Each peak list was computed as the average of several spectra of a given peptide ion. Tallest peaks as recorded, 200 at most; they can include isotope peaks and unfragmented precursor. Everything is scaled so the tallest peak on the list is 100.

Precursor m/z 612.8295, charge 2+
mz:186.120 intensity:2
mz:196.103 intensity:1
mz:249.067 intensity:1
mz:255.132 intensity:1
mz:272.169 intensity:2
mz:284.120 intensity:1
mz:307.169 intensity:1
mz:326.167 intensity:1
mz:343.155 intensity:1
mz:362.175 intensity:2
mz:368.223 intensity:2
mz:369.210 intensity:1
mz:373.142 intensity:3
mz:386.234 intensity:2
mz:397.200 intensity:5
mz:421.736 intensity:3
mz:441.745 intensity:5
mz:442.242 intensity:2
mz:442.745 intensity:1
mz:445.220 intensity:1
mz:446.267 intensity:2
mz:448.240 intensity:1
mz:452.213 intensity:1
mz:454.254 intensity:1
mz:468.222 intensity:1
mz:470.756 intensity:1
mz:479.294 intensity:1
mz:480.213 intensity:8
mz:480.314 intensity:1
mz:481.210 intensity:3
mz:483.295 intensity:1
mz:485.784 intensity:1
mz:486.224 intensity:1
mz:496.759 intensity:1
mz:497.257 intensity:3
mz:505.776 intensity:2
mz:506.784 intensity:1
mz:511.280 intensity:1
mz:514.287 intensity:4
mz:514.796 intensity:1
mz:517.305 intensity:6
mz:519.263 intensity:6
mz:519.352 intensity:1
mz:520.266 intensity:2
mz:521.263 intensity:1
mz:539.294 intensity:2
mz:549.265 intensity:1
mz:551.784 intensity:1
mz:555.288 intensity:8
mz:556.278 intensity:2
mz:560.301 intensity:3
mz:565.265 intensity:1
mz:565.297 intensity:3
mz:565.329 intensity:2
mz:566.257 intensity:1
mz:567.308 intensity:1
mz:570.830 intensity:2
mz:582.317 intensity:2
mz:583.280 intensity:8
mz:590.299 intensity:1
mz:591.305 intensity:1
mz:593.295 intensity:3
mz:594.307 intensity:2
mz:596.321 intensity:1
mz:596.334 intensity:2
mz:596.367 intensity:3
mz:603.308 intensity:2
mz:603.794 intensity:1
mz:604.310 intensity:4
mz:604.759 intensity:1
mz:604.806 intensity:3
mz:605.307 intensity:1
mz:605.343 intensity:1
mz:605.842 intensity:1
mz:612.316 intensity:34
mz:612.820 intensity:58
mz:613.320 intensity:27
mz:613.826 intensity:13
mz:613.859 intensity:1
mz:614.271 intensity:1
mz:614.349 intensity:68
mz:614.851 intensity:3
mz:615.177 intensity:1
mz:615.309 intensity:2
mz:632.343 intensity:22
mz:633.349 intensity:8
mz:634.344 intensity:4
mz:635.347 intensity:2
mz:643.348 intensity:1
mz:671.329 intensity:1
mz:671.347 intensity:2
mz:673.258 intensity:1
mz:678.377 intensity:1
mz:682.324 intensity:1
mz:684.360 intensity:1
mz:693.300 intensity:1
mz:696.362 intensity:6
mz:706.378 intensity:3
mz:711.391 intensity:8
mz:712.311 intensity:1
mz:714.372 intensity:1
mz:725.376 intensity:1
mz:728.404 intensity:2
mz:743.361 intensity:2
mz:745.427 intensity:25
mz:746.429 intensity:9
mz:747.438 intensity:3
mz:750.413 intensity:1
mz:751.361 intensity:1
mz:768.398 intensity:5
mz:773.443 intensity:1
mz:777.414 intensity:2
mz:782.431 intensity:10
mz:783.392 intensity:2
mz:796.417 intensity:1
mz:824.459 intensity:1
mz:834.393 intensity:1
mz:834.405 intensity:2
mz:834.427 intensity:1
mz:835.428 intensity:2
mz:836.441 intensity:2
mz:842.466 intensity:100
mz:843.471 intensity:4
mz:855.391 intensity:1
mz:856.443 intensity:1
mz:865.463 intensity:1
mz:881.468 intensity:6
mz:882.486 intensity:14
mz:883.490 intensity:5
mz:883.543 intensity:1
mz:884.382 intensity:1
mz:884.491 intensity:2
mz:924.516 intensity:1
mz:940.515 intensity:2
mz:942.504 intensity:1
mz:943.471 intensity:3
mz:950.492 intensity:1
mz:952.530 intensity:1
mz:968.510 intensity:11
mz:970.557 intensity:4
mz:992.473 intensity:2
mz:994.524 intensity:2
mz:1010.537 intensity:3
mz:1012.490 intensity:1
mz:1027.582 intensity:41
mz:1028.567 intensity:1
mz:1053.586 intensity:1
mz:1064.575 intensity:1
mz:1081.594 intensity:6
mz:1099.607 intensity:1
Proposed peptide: DVQHILAC[+57.0215]IR 99%
Bond coverage: 6 of 9
Ion assignments:
519.263	y4
632.343	y5
745.427	y6
882.486	y7
441.745	y7^2
1010.537	y8
505.776	y8^2
343.155	b3
480.213	b4
593.295	b5
706.378	b6
777.414	b7
728.404	y6-17
865.463	y7-17
497.257	y8-17^2
452.213	a4
565.297	a5
678.377	a6
604.310	prec-17^2
612.820	prec^2
442.242	y7^2+i
442.745	y7^2+2i
481.210	b4+i
520.266	y4+i
521.263	y4+2i
594.307	b5+i
604.806	prec-17^2+i
605.307	prec-17^2+2i
613.320	prec^2+i
613.826	prec^2+2i
633.349	y5+i
634.344	y5+2i
635.347	y5+3i
746.429	y6+i
747.438	y6+2i
883.490	y7+i
884.491	y7+2i

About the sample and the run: The sample derives from Zea mays. For these spectra the fragmentation method was CID.